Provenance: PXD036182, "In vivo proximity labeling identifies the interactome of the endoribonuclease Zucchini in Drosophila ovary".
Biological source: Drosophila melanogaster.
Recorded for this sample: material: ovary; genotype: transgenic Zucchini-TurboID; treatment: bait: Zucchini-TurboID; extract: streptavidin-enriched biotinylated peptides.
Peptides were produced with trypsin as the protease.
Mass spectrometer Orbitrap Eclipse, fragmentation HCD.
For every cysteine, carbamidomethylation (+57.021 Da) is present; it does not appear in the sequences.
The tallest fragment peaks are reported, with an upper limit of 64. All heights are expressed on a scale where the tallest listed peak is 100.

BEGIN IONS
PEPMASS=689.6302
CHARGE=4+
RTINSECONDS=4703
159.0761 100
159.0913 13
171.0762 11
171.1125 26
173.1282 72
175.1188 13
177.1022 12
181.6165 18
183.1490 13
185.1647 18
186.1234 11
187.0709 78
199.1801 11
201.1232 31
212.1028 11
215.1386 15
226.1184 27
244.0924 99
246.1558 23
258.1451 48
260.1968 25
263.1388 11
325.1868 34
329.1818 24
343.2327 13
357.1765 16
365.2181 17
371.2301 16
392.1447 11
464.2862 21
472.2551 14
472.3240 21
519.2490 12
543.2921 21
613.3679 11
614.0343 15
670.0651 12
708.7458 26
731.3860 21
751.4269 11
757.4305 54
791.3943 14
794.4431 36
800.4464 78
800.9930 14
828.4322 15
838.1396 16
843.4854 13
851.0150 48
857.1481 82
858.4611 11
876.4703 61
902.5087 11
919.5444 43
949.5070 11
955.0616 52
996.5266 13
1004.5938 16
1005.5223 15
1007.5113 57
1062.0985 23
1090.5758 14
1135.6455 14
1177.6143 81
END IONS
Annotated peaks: y2 +LK 260.1968; y16²⁺ 851.0150; y17²⁺ +H 919.5444; y17³⁺ 613.3679; y18²⁺ +A 955.0616; y19²⁺ +V 1004.5938; y19³⁺ 670.0651; y21²⁺ +FD 1135.6455; y21³⁺ 757.4305; y22³⁺ +E 800.4464; y23³⁺ +L 838.1396; y24³⁺ +G 857.1481; b2 +DA 187.0709; b3 +G 244.0924; b4 +L 357.1765; a2 159.0761; a4 329.1818; internal-GL 171.1125; internal-VT-CO 173.1282; internal-VT 201.1232; internal-LT 215.1386; internal-EFD 392.1447
Peptide: DAGLEFDVAHTSVLTRAQVTLASILK
Match confidence: strong
PTMs: none
Share of listed intensity explained: 51%
Cleavages seen: 9 of 25
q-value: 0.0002
Residues whose order the peaks leave open: D1-A2, F6-D7, T11-I24, L25-K26